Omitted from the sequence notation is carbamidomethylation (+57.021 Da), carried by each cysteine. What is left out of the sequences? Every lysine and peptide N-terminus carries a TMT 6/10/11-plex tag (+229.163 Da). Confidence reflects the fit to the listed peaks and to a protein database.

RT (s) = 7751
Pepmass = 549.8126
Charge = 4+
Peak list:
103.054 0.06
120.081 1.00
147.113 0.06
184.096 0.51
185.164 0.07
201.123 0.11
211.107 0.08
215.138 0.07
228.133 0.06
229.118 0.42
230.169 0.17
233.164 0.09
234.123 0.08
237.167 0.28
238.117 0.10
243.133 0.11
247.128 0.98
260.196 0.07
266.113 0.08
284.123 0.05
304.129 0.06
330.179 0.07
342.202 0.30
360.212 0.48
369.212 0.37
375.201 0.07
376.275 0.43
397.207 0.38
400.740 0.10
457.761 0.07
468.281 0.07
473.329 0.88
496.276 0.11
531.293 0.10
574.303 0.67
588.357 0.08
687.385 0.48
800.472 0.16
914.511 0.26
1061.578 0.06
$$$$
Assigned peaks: imm(F) at 120.08, int. LS at 201.12, int. LN at 228.13, int. DL at 229.12, tag ion at 230.17, y2^2 at 237.17, int. DLL at 342.20, int. LNF at 375.20, y1 at 376.28, y2 at 473.33, b4 at 574.30, y3 at 588.36, b5 at 687.39, b6 at 800.47, b7 at 914.51, b8 at 1061.58
Putative peptide: AGTDLLNFLSSFIDPK [confident, 99%]
Elemental formula: C96[13C]8H164N20[15N]2O29
Calculated monoisotopic mass: 2195.2244 Da
Precursor mass error: -1.4 ppm
Bond coverage: 8 of 15
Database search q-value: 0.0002
Protein match: Apolipoprotein A-II (APOA2, P81644)
Protein positions: 79-94
Protein's organism: Bos taurus
Measured neutral mass: 2195.221 Da
Residues whose order the peaks leave open: A1-D4, L9-I13

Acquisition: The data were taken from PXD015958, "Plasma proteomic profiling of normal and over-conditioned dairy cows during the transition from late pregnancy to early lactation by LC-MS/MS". This sample is of Bos taurus origin. Sample details: strain: Holstein; material: blood plasma. Peptides were generated by digestion with trypsin. What were the spectra measured on? Q Exactive Plus.